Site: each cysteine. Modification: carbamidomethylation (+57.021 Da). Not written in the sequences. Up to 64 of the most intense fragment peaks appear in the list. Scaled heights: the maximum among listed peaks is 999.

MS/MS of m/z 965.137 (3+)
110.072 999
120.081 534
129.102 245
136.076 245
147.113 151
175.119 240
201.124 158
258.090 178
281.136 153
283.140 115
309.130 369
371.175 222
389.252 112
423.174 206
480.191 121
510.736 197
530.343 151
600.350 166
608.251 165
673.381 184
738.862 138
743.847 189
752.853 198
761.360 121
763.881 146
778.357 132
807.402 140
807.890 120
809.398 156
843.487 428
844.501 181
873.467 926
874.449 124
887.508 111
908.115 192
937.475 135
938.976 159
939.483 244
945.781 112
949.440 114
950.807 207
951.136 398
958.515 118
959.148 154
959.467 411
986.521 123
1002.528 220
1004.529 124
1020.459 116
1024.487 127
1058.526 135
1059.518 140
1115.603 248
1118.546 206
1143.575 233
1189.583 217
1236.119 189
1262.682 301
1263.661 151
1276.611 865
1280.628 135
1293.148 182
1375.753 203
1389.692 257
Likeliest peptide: (carb)-GAHNGQGLGNAFLSHISACDGIFHLTR
Chance of being right: 0.99
Molecular formula: C124H189N41O38S
Calculated monoisotopic mass: 2892.3838 Da
Intensity explained: 57%
Backbone bonds with an ion: 18 of 26
Protein's organism: Homo sapiens
Neutral mass: 2892.389 Da
Peak labels:
mz,ion
110.072,immonium H
1276.611,y11
120.081,immonium F
843.487,y7
959.467,p-NH3+++
309.130,b3
1389.692,y12
175.119,y1
1143.575,y21++
1189.583,y10
423.174,b4
1118.546,y9
752.853,b15++
510.736,b11++
908.115,y25+++
1236.119,y23++
743.847,b15-H2O++
673.381,y5
1293.148,y24++
608.251,b6
201.124,internal-LS
809.398,b16++
281.136,a3
763.881,y13++
807.402,y14++
937.475,y16++
1280.628,b13
1058.526,y19++
778.357,b8
480.191,b5
958.515,y8
1020.459,b11
389.252,y3

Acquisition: The sample was sourced from Homo sapiens. Peptides were generated by digestion with trypsin. Method used for fragmentation: HCD.